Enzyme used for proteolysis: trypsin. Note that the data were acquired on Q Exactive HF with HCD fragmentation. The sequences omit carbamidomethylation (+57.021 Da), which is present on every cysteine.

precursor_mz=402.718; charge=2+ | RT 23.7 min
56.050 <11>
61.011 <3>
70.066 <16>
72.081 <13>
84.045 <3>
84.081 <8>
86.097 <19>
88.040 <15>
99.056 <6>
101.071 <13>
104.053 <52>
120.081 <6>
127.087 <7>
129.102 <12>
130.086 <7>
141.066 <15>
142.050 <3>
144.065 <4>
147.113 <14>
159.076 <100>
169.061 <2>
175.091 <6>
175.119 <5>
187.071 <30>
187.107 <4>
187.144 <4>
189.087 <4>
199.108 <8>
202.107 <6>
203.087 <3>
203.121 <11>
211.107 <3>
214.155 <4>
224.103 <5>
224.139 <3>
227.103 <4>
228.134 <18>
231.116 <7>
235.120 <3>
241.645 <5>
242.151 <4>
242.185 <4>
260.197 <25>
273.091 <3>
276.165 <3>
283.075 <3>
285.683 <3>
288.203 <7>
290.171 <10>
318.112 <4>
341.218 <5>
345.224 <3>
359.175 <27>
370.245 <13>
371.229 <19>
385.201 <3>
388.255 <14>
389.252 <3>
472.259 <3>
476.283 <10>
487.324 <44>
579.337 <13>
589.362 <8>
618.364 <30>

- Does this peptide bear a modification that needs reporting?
  No modification to report.

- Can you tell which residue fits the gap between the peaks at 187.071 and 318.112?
  The residue mass of methionine (M) is 131.040, which matches the gap of 131.041.

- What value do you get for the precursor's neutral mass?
  The neutral mass is 803.421 Da, from (m/z − 1.00728) × 2.

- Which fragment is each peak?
  72.08 (immonium V), 84.05 (immonium Q-NH3), 84.08 (immonium K-NH3), 86.10 (immonium L/I), 88.04 (a1), 101.07 (immonium Q), 104.05 (immonium M), 129.10 (y1-H2O), 130.09 (y1-NH3), 147.11 (y1), 159.08 (a2), 169.06 (b2-H2O), 175.09 (internal AM-CO), 187.07 (b2), 203.09 (internal AM), 203.12 (internal MV-CO), 214.16 (internal QL-CO), 228.13 (internal VQ), 231.12 (internal MV), 242.15 (internal QL), 242.19 (y2-H2O), 260.20 (y2), 318.11 (b3), 341.22 (internal VQL), 359.18 (internal MVQ), 370.25 (y3-H2O), 371.23 (y3-NH3), 388.26 (y3), 472.26 (internal MVQL), 487.32 (y4), 618.36 (y5)

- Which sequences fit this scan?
  DAMVQLK, confident

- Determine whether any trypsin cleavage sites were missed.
  There are none.